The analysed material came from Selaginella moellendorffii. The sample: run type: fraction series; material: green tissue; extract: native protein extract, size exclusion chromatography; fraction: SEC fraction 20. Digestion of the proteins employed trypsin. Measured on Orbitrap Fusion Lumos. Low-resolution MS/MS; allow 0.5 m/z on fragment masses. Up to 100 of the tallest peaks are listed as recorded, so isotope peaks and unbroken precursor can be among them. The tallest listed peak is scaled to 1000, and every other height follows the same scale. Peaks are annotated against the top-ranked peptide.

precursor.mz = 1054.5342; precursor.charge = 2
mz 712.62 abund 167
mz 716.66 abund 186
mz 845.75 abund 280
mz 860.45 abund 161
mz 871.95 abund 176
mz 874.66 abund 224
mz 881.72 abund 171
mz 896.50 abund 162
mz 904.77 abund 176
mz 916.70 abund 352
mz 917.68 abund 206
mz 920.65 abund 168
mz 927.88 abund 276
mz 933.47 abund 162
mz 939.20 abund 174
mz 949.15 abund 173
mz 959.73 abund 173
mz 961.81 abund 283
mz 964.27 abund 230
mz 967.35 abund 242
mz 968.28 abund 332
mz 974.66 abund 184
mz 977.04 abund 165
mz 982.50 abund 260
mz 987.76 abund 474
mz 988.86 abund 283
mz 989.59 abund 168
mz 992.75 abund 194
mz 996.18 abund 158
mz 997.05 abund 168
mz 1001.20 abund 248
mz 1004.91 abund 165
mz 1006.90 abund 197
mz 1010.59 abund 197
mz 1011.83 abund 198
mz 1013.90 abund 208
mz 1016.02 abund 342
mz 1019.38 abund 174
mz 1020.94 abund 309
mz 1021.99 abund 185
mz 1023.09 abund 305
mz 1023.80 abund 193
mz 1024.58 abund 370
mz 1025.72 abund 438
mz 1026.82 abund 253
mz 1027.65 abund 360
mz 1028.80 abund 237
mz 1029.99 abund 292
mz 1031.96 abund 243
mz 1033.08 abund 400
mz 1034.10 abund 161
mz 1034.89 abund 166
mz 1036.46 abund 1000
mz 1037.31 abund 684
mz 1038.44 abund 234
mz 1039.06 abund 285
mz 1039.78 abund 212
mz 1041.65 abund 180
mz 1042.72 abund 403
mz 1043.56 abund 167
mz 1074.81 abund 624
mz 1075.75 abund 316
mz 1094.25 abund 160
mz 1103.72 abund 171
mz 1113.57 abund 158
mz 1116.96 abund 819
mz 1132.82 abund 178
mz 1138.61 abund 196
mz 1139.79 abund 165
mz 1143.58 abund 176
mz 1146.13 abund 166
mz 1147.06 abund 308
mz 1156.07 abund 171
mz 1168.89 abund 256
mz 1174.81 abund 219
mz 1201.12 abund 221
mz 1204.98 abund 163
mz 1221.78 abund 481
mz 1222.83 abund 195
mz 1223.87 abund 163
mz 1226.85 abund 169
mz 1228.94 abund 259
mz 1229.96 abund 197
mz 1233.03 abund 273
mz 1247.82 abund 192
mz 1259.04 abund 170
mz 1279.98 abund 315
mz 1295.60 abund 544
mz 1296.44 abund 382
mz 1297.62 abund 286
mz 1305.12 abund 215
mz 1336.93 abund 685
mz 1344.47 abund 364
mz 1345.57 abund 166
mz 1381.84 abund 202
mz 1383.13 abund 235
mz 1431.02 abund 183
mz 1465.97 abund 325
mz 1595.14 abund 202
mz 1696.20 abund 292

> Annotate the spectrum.
716.66 [y6] | 845.75 [y7] | 916.70 [y8] | 987.76 [y9] | 1116.96 [y10] | 1279.98 [y11] | 1336.93 [y12] | 1465.97 [y13] | 961.81 [y17(2+)] | 992.75 [b9] | 1103.72 [b10-18] | 1174.81 [b11-18] | 917.68 [y8 isotope] | 988.86 [y9 isotope]

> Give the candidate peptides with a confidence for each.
{"SVLITEEGYEAAEEILDVK": "almost certain, 99%"}

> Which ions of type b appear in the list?
b9.

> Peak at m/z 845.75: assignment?
m/z 845.75 is due to y7, that is, the last 7 residues (EEILDVK), charge 1+.

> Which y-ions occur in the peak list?
y6, y7, y8, y9, y10, y11, y12, y13 and y17.

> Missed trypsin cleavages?
No site was missed.